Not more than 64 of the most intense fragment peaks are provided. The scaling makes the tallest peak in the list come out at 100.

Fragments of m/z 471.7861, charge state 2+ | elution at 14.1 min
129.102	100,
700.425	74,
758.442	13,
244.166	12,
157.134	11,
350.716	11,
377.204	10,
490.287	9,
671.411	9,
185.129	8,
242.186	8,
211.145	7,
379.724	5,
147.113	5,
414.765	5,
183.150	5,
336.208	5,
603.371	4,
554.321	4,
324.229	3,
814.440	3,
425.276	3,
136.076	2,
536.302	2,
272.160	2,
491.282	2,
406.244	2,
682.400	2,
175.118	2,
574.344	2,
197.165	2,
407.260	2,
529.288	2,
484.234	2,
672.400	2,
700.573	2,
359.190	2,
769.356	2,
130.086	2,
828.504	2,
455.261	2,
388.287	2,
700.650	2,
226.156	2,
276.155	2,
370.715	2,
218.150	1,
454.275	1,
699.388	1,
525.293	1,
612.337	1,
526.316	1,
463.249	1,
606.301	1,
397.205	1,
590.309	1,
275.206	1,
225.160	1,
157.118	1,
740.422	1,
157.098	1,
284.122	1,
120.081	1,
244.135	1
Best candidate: ALSPADLKK
Confidence: 0.99
Calculated monoisotopic mass: 941.5546 Da; Error: +3.2 ppm; Cleavages seen: 5 of 8; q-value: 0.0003; From protein: RNA-binding S4 domain protein (Celly_0830, F0RCX5); Position in protein: 181-189; Organism: Cellulophaga lytica; Measured neutral mass: 941.558 Da; Residues whose order the peaks leave open: A1-L2, P4-D6
Annotated peaks: y1-H2O = 129.102, y1-NH3 = 130.086, y1 = 147.113, a2 = 157.134, b2 = 185.129, a3 = 244.166, b3 = 272.160, y2 = 275.206, int. PAD = 284.122, y6++ = 336.208, y7-H2O++ = 370.715, y7++ = 379.724, y3 = 388.287, int. PADL = 397.205, y6 = 671.411, y7-H2O = 740.422, y7 = 758.442

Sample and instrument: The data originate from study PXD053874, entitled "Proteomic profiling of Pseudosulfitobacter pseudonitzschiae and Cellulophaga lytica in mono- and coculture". Species listed for the study: Cellulophaga lytica and Pseudosulfitobacter pseudonitzschiae. Sample conditions: material: cells from agar colonies; medium: RMAR agar (1.2% agar). Protease: trypsin. Precursors were fragmented using HCD; instrument: Orbitrap Exploris 480.